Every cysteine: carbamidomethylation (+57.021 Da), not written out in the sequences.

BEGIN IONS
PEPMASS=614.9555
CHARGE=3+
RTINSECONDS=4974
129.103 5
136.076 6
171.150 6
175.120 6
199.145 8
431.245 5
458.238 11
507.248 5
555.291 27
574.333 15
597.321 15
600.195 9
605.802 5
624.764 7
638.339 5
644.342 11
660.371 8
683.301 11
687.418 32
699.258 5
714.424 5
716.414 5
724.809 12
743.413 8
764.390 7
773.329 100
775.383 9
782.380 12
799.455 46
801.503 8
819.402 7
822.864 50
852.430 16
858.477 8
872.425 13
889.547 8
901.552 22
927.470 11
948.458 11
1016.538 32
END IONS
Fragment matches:
175.120,y1
458.238,y4
555.291,y5
819.402,y7
624.764,y10^2+
724.809,y12^2+
773.329,y13^2+
822.864,y14^2+
199.145,b2
171.150,a2
136.076,Imm-Y
Proposed peptides:
  VVVPAEYDEYTPPEGR with a sodium ion in place of a proton (+21.982 Da); the site is not settled (prob. 90%)
Protein: Rhoptry protein 4 (ROP4, Q5Y808)
Position in protein: 444-459
Measured neutral mass: 1841.845 Da

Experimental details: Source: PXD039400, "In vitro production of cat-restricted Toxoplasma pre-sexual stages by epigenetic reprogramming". The study's record names Homo sapiens and Toxoplasma gondii RH. Experimental condition: strain: RH AP2XII-1 mAID / AP2XI-2 mAID; material: infected human foreskin fibroblast cells; genotype: AP2XII-1 and AP2XI-2 conditional double knockdown (auxin-inducible degron); treatment: indole-3-acetic acid (AP2 depletion); time: 48 h; medium: DMEM with 10% fetal bovine serum. Enzymatic digestion was performed using trypsin. Acquired on Q Exactive HF.